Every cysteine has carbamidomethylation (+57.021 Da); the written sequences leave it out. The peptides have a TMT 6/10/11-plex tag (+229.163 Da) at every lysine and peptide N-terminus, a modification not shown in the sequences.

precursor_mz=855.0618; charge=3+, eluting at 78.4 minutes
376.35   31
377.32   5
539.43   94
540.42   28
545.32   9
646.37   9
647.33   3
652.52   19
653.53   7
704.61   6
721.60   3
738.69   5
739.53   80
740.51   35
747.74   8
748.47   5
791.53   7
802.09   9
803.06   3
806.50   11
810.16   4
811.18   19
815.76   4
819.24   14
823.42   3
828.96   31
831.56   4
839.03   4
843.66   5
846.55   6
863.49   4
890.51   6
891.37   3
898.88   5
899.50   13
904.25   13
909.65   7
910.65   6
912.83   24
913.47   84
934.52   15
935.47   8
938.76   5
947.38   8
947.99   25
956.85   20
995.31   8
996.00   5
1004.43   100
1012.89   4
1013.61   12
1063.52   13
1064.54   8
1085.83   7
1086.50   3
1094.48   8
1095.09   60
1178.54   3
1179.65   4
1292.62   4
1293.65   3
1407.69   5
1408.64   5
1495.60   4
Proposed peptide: EGETCGAEDNDSCGISLYK (0.99)
Mods: only the fixed ones; Monoisotopic mass: 2562.1620 Da; Error: +0.6 ppm; Explained intensity: 49%; Bond coverage: 15 of 18; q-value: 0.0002
Interpreted peaks:
376.35 → y1
539.43 → y2
652.52 → y3
739.53 → y4
909.65 → y6
545.32 → b3
646.37 → b4
806.50 → b5
863.49 → b6
934.52 → b7
1063.52 → b8
1178.54 → b9
1292.62 → b10
1407.69 → b11
747.74 → b12²⁺
912.83 → b15²⁺
956.85 → b16²⁺
1012.89 → b17²⁺
721.60 → y4-H2O
947.38 → b16-H2O²⁺
377.32 → y1+i
540.42 → y2+i
647.33 → b4+i
653.53 → y3+i
740.51 → y4+i
935.47 → b7+i
1064.54 → b8+i
1293.65 → b10+i
1408.64 → b11+i

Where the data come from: The origin of the sample is Homo sapiens. Recorded for this sample: run type: fraction series; strain: Jurkat; material: cells; health: T-cell acute lymphoblastic leukemia cell line; time: 4 hours; tmt channels: vehicle (DMSO) x3, ALV1 1 µM, ALV2 1 µM; fraction: 16. enzyme=trypsin. Instrument: Orbitrap Fusion Lumos (fragmentation by CID). Expect fragment mass errors of up to 0.5 m/z.